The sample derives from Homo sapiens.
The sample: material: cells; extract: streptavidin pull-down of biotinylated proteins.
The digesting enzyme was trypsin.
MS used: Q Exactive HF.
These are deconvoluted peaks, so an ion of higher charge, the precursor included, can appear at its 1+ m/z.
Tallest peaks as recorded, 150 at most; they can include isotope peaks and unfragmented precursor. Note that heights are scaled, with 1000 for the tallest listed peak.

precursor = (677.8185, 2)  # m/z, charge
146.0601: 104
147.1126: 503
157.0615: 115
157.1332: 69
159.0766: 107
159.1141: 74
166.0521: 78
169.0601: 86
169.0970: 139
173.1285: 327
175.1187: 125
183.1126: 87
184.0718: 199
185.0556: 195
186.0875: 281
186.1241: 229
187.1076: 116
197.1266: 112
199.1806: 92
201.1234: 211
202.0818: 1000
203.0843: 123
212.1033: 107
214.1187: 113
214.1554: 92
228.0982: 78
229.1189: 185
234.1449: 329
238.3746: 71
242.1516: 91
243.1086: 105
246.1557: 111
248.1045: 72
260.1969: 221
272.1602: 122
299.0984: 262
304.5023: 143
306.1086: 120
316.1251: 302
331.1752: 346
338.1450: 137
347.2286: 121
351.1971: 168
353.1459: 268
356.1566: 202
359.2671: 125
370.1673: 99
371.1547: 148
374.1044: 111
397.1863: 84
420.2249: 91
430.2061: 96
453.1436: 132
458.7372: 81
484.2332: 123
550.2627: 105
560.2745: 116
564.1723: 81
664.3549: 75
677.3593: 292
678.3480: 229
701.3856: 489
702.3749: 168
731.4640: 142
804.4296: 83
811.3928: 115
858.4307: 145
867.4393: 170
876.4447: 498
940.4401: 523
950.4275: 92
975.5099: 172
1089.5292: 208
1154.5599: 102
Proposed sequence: SNNVEM[+15.9949]DW[+3.9949]VLK
Chance of being right: 0.85
Mods: oxidation on M6 and oxidation to kynurenine on W8 | Elemental formula: C57H91N15O21S | Calculated monoisotopic mass: 1353.6235 Da | Share of listed intensity explained: 35% | Backbone bonds with an ion: 8 of 10 | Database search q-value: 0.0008 | From protein: Heterogeneous nuclear ribonucleoprotein H (HNRNPH1, P31943) | Protein's organism: Homo sapiens
Assignments: 147.11 y(1), 184.07 b(2)-H2O, 185.06 b(2)-NH3, 202.08 b(2), 203.08 b(2) 13C, 260.20 y(2), 299.10 b(3)-NH3, 316.13 b(3), 359.27 y(3), 397.19 b(4)-H2O, 453.14 M[+15.9949]DW[+3.9949] internal, 664.35 y(5), 811.39 y(6), 876.44 y(7)-CH4SO, 940.44 y(7), 975.51 y(8)-CH4SO